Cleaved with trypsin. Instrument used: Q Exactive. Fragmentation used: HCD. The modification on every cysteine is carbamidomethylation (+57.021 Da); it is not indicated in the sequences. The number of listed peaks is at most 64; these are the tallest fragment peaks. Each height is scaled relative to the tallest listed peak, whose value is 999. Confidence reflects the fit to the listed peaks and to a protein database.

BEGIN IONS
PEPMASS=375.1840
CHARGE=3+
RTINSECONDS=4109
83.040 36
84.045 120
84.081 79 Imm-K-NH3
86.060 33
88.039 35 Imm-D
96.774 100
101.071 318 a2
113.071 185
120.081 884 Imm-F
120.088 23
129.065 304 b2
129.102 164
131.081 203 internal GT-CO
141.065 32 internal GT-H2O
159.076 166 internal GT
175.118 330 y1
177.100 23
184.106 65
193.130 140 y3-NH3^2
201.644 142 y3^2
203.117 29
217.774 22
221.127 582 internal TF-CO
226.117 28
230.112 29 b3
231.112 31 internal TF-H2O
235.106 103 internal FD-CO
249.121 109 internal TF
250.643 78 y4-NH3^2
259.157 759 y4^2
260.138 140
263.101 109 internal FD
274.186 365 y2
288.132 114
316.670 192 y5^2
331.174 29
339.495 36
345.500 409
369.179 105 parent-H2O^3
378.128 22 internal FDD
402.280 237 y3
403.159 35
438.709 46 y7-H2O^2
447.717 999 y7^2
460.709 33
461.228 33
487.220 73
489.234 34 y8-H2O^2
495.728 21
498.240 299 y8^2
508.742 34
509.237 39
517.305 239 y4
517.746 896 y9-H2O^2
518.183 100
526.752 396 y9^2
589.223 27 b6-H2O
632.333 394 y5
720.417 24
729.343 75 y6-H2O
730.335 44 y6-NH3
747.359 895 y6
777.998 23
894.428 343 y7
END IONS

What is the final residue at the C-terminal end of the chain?
Arginine, written R.

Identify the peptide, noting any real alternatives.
{"AGTFDDDKVR": "99%"}

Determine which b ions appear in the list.
b2 and b3.

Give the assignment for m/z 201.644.
m/z 201.644 is assigned as y3^2, that is, the last 3 residues (KVR), charge 2+.

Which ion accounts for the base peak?
m/z 447.717, ion y7^2, the last 7 residues (FDDDKVR), charge 2+.

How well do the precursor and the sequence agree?
The mass error is -0.3 ppm, as the calculated m/z is 375.1841.